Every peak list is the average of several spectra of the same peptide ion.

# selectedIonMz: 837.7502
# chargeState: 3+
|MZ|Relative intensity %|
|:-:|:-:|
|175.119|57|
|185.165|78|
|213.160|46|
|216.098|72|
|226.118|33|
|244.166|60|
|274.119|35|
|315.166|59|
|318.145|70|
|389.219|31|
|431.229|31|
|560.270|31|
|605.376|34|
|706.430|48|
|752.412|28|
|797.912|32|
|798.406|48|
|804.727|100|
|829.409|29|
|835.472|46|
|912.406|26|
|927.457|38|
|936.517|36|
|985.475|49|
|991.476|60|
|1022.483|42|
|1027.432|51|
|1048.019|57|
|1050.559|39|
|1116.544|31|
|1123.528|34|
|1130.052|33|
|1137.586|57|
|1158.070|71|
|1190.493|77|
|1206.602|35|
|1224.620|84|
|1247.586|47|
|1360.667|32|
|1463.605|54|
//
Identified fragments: 175.119 y1, 318.145 int PGY, 431.229 int PGYL, 560.270 int PGYLE, 605.376 y5, 706.430 y6, 797.912 y15^2+, 798.406 y15^2+ iso1, 804.727 y22^3+, 835.472 y7, 936.517 y8, 991.476 y18^2+, 1048.019 y19^2+, 1050.559 y9, 1137.586 y10, 1158.070 y21^2+, 1206.602 y22^2+, 1224.620 y11
Interpretation: VPGYLEEEGANKSSNTETFVAIR (prob. 99%)
Chemical formula: C109H171N29O39 | Theoretical neutral mass: 2510.2289 Da | Share of listed intensity explained: 49% | Bonds covered: 13 of 22 | From protein: Glucose-6-phosphate 1-dehydrogenase (zwf, P0AC53) | Protein positions: 298-320

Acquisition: Derived from Escherichia coli. Acquired with HCD fragmentation.